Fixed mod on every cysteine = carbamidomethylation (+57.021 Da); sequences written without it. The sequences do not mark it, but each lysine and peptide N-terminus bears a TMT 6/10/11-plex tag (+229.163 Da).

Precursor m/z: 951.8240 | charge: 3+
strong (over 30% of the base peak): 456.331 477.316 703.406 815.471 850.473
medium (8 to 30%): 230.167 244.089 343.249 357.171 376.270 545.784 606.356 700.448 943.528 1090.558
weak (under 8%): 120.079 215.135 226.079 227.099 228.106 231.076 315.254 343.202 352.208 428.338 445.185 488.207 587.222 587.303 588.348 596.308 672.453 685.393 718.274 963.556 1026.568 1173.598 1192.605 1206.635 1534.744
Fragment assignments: y1 (376.270); y2 (477.316); y3 (606.356); y4 (703.406); y4^2 (352.208); y5 (850.473); y6 (963.556); y8 (1206.635); b1 (343.249); b2 (456.331); b4 (700.448); b5 (815.471); b6 (943.528); b7 (1090.558); b11 (1534.744); y3-18 (588.348); y4-18 (685.393); y4-18^2 (343.202); b7-64 (1026.568); b8-18 (1173.598); a1 (315.254); a2 (428.338); a4 (672.453); int(TI) (215.135); int(PE) (227.099); int(DQ) (244.089); int(LNE) (357.171); int(TIDD) (445.185); int(PFDQ) (488.207); immonium F (120.079); whole tag (230.167)
Candidate sequences:
#1 IIPFDQM(ox)TIDDLNEIFPETK, 0.99
Chemical formula: C124[13C]8H207N25[15N]2O40S
Explained intensity: 90%
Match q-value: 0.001
Protein match: ATP synthase peripheral stalk subunit d, mitochondrial (Atp5pd, Q9DCX2)
Position in protein: 125-144
Order not shown by the fragments: P3-F4, T8-D11, N13-E14

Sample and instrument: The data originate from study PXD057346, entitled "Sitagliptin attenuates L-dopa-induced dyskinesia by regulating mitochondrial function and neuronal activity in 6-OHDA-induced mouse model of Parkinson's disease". Taxon: Mus musculus. Recorded for this sample: run type: fraction series; material: striatum; mixed conditions: vehicle + L-dopa and sitagliptin + L-dopa; fraction: fraction 03. Cleaved with trypsin. Acquisition details: instrument Orbitrap Exploris 240, fragmentation HCD.